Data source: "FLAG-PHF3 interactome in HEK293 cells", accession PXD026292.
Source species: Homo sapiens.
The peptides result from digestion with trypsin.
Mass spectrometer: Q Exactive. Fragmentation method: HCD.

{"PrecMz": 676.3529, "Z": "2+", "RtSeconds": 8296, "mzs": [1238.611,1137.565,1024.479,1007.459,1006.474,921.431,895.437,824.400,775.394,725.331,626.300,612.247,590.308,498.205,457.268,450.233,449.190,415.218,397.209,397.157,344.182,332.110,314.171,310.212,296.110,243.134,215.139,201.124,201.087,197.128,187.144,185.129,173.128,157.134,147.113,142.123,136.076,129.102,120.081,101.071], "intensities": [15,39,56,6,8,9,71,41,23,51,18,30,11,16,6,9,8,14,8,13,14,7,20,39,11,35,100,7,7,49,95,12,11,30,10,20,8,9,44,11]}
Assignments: {"y1-H2O": 129.102, "y1": 147.113, "a2": 187.144, "b2-H2O": 197.128, "internal EA": 201.087, "b2": 215.139, "internal LE": 243.134, "y2": 296.110, "b3-H2O": 310.212, "internal LEA": 314.171, "internal TLE": 344.182, "y3": 397.157, "internal TLEA": 415.218, "b4": 457.268, "y4": 498.205, "y5": 612.247, "y6": 725.331, "y7": 824.400, "y8": 895.437, "y9-H2O": 1006.474, "y9-NH3": 1007.459, "y9": 1024.479, "y10": 1137.565, "y11": 1238.611}
Interpretation: ITLEAVLNTTC[+45.9877]K
Confidence in the match: near certain
Theoretical neutral mass: 1350.6887 Da
Precursor mass error: +1.9 ppm
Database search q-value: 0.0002
From protein: Zinc finger CCHC domain-containing protein 17 (ZCCHC17, Q9NP64)
Position in protein: 123-134
Taxon: Homo sapiens
Order taken from the database: none